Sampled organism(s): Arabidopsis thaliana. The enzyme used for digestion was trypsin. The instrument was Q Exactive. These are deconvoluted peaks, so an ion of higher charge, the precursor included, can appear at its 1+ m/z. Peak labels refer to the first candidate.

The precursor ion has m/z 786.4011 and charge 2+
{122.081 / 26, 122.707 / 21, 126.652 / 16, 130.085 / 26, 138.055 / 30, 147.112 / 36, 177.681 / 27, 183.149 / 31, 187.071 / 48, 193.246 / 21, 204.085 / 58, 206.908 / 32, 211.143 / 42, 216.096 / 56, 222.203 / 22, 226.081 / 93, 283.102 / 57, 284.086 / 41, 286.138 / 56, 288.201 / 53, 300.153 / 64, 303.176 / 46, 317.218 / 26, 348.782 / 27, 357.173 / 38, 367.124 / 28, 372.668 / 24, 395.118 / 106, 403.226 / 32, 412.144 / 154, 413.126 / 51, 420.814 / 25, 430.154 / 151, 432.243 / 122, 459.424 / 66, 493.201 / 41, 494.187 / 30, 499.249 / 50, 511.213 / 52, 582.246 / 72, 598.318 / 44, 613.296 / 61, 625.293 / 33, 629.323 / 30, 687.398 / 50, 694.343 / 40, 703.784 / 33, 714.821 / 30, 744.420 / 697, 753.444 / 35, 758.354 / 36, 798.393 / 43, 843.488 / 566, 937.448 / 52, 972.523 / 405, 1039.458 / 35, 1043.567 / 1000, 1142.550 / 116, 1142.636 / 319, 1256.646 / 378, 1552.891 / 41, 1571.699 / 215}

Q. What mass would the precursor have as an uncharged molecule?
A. 1570.788 Da, i.e. (m/z − 1.00728) × 2.

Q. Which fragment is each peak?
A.
ion	m/z
y1-NH3	130.085
y1	147.112
int GE	187.071
a2	216.096
b2-H2O	226.081
b3-H2O	283.102
b3-NH3	284.086
int GEV	286.138
int EVA	300.153
y3	317.218
int GEVA	357.173
b4-H2O	412.144
b4-NH3	413.126
b4	430.154
y4	432.243
b5-H2O	511.213
b6-H2O	582.246
y7	687.398
y8	744.420
y9	843.488
y10	972.523
y11	1043.567
y12	1142.636

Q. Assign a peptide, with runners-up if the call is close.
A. ENGEVAEVGAALDAVK (prob. 99%)

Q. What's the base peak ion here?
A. The peak at m/z 1043.567 is the ion y11, which here means the last 11 residues (AEVGAALDAVK), charge 1+.

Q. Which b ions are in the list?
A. b4.